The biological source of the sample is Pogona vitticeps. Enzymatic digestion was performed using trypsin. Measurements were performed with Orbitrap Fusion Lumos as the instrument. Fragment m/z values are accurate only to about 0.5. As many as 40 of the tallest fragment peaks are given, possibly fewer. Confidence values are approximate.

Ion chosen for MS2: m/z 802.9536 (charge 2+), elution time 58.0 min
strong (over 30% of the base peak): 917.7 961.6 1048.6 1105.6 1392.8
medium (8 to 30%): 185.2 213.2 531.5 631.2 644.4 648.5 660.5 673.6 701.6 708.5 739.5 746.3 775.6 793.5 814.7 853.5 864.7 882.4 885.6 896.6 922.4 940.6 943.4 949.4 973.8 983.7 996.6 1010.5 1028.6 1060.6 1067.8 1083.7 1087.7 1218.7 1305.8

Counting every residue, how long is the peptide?
Its length is 16 residues.

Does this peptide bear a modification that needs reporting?
No modifications to list.

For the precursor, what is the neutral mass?
The m/z less the proton mass (1.00728), all multiplied by 2, is 1603.893 Da.

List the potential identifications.
IVSSLGSPYGIGSVLR
Estimated probability: 99%

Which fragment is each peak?
531.5 = y5; 701.6 = y7; 864.7 = y8; 961.6 = y9; 1048.6 = y10; 1105.6 = y11; 1305.8 = y13; 1392.8 = y14; 213.2 = b2; 1087.7 = y11-H2O; 185.2 = a2; 644.4 = y6 or b7; 1218.7 = y12 or b13

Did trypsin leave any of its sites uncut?
No, none.

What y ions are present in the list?
y5, y7, y8, y9, y10, y11, y13 and y14.